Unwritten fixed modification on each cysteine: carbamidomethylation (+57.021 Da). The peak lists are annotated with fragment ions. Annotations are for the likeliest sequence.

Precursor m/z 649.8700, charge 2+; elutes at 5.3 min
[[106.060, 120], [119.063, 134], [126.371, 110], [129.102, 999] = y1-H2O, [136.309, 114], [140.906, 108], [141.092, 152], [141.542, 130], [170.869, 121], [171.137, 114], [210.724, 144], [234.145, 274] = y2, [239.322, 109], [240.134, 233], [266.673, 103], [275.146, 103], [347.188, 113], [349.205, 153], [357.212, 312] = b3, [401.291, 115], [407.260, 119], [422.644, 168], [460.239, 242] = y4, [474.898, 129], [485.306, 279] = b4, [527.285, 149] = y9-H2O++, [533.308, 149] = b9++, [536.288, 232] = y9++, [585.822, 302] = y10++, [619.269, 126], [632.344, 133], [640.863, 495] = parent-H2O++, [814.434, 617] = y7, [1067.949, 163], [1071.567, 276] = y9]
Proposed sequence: KVEKPEKPESK
Certainty: 99%
PTMs: none
Formula: C57H99N15O19
Monoisotopic mass: 1297.7242 Da
Error: +1.0 ppm
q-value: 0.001
Neutral mass: 1297.725 Da

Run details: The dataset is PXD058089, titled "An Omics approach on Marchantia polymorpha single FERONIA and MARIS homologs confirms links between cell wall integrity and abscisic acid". This one is from Marchantia polymorpha. The sample: run type: fraction series; material: thallus with rhizoids; pooled conditions: Tak-1, Tak-2, Mpfer-1, Mpmri-1; extract: strong cation exchange fractionation; fraction: SCX fraction 8. The digest was prepared with trypsin. Spectra from Q Exactive Plus, fragmentation method HCD.